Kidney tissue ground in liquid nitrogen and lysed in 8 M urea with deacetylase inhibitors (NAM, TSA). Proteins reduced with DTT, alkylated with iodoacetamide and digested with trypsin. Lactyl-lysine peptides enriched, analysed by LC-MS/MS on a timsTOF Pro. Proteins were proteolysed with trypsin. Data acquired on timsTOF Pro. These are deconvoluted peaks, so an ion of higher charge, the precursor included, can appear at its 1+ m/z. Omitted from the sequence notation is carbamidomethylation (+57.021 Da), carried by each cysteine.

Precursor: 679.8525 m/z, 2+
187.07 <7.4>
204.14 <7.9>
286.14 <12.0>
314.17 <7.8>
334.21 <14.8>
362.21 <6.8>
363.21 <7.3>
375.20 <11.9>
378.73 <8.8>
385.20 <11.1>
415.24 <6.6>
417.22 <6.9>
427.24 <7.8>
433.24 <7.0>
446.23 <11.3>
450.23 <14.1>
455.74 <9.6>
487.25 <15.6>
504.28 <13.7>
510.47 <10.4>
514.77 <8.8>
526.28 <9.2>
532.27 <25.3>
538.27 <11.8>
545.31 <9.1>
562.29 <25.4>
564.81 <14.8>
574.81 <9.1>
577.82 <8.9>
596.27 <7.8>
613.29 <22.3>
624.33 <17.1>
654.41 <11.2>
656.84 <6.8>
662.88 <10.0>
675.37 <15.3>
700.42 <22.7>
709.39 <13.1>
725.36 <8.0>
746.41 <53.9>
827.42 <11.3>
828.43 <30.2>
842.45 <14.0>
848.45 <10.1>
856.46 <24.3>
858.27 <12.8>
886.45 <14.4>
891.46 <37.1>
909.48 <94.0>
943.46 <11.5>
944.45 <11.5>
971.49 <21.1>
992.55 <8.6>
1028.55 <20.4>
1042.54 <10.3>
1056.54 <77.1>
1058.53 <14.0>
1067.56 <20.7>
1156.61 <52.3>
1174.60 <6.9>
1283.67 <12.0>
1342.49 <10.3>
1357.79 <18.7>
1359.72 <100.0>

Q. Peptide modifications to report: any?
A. Yes: hydroxyisobutyrylation on K6.

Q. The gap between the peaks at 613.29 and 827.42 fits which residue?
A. A residue mass of 214.13, that of lysine (K) with hydroxyisobutyrylation, matches the observed gap of 214.13.

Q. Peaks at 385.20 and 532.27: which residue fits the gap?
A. A difference of 147.07 is observed; it matches phenylalanine (F), residue mass 147.07.

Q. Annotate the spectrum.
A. 450.23 y4; 613.29 y5; 827.42 y6; 314.17 b3; 385.20 b4; 532.27 b5; 746.41 b6; 909.48 b7; 1056.54 b8; 1283.67 b10; 187.07 y2-NH3; 286.14 y3-NH3; 596.27 y5-NH3; 891.46 b7-H2O; 446.23 b7-H2O(2+); 504.28 a5; 1028.55 a8; 375.20 internal FVQ; 538.27 internal YFVQ; 562.29 internal EAFK(+86.04)

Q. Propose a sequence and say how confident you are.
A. LAEAFK(+86.04)YFVQG, 0.90

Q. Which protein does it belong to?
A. Protein NDRG1 (Ndrg1, Q62433), residues 301 to 311.